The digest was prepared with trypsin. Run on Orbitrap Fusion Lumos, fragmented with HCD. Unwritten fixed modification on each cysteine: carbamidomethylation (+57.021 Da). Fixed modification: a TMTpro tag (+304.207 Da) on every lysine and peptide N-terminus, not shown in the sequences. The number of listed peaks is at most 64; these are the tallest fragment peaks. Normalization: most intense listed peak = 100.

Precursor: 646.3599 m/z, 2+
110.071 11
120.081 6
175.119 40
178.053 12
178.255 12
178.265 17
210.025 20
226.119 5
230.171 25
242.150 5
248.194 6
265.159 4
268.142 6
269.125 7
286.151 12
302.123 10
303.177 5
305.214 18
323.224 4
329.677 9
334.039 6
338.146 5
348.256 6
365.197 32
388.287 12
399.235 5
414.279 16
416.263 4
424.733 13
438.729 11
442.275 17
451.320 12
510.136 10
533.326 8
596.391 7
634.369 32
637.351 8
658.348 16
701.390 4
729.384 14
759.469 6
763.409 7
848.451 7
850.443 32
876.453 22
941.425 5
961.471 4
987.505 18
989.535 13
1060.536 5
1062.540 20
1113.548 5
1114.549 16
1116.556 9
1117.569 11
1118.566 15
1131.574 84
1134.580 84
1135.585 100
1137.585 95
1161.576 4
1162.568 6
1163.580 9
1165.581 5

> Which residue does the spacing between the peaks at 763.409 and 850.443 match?
Subtraction gives 87.034, which matches the residue mass of serine (S) (87.032).

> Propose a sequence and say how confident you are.
HSEAFLQR
Estimated probability: 0.99

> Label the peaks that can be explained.
- H immonium, 110.071
- F immonium, 120.081
- y1, 175.119
- y2-17, 286.151
- y2, 303.177
- cleaved tag, 305.214
- b4^2, 365.197
- y3-17, 399.235
- a1, 414.279
- y3, 416.263
- b5^2, 438.729
- b1, 442.275
- y5, 634.369
- prec-18^2, 637.351
- b3, 658.348
- a4, 701.390
- b4, 729.384
- y6, 763.409
- y7, 850.443
- b5, 876.453
- b6, 989.535

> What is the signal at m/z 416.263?
What appears at m/z 416.263 is y3, namely the last 3 residues (LQR), charge 1+.

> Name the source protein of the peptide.
Mitochondrial import inner membrane translocase subunit Tim29 (Timm29, Q8BGX2), residues 111 to 118.